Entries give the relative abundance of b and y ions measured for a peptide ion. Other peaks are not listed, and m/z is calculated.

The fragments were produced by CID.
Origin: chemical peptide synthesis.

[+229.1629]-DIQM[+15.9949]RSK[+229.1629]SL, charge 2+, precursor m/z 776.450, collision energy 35
345.197 = 95 (b1)
458.281 = 27 (b2)
547.813 = 27 (y7 2+)
576.392 = 40 (y3)
586.340 = 40 (b3)
604.355 = 999 (y8 2+)
663.424 = 95 (y4)
667.387 = 108 (b7 2+)
710.903 = 67 (b8 2+)
733.375 = 13 (b4)
819.525 = 27 (y5)
889.476 = 27 (b5)
1094.619 = 27 (y7)
1207.703 = 54 (y8)
1333.766 = 67 (b7)

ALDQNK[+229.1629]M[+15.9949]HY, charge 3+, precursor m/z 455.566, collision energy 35
182.081 = 20 (y1)
185.128 = 60 (b2)
300.155 = 20 (b3)
319.140 = 20 (y2)
412.220 = 30 (y4 2+)
428.214 = 30 (b4)
466.175 = 10 (y3)
469.242 = 60 (y5 2+)
523.779 = 20 (b7 2+)
533.271 = 60 (y6 2+)
590.785 = 999 (y7 2+)
592.308 = 50 (b8 2+)
647.327 = 20 (y8 2+)

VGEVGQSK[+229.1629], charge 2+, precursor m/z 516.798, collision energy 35
157.097 = 30 (b2)
286.140 = 390 (b3)
324.698 = 40 (y4 2+)
374.232 = 180 (y5 2+)
376.276 = 629 (y1)
385.208 = 340 (b4)
438.753 = 310 (y6 2+)
442.230 = 190 (b5)
463.308 = 849 (y2)
467.264 = 200 (y7 2+)
570.288 = 180 (b6)
591.366 = 310 (y3)
648.388 = 999 (y4)
657.320 = 150 (b7)
747.456 = 250 (y5)
876.499 = 80 (y6)

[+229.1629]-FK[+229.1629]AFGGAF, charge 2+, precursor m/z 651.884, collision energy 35
377.239 = 50 (b1)
476.805 = 250 (b4 2+)
498.235 = 10 (y5)
505.315 = 280 (b5 2+)
533.826 = 669 (b6 2+)
569.272 = 999 (y6)
734.497 = 50 (b2)
805.534 = 40 (b3)
926.530 = 90 (y7)
952.602 = 40 (b4)
1009.624 = 20 (b5)
1066.645 = 20 (b6)
1137.682 = 10 (b7)

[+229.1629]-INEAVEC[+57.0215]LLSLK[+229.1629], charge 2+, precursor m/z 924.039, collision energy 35
343.254 = 260 (b1)
376.276 = 699 (y1)
457.297 = 240 (b2)
489.360 = 370 (y2)
576.392 = 999 (y3)
586.340 = 769 (b3)
657.377 = 799 (b4)
689.476 = 559 (y4)
756.445 = 769 (b5)
802.560 = 290 (y5)
885.488 = 709 (b6)
962.591 = 669 (y6)
1045.519 = 400 (b7)
1091.633 = 829 (y7)
1158.603 = 559 (b8)
1190.702 = 480 (y8)
1261.739 = 599 (y9)
1271.687 = 749 (b9)
1358.719 = 310 (b10)
1390.781 = 170 (y10)
1471.803 = 80 (b11)
1504.824 = 639 (y11)

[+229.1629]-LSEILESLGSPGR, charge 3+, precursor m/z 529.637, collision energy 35
165.100 = 13 (y3 2+)
175.119 = 38 (y1)
329.193 = 114 (y3)
337.185 = 38 (y7 2+)
343.254 = 63 (b1)
401.706 = 51 (y8 2+)
416.225 = 240 (y4)
430.286 = 63 (b2)
458.248 = 152 (y9 2+)
473.247 = 999 (y5)
514.790 = 177 (y10 2+)
559.329 = 89 (b3)
586.331 = 443 (y6)
622.828 = 25 (y12 2+)
672.413 = 139 (b4)
673.363 = 114 (y7)
785.497 = 89 (b5)
802.405 = 25 (y8)
914.540 = 25 (b6)
915.489 = 25 (y9)
1001.572 = 51 (b7)